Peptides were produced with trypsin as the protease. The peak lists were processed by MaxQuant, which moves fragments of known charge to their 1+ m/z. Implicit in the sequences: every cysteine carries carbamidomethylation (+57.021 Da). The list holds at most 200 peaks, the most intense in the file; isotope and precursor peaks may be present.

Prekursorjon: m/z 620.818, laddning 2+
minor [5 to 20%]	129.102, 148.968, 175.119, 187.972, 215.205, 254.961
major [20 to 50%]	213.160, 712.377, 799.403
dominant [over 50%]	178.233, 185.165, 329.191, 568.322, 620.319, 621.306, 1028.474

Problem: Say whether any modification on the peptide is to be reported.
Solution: No reportable modification.

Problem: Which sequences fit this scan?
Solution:
1. LVNDSGSPAAPGR 0.99

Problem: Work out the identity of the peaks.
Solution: 1028.47 (y(11)), 568.32 (y(6)), 329.19 (y(3)), 185.17 (a(2)), 712.38 (y(8)), 799.40 (y(9)), 213.16 (b(2)), 175.12 (y(1))

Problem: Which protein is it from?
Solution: Transmembrane protein 179 (LOC113504770, A0A7E5WQH8, Trichoplusia ni), residues 207 to 219.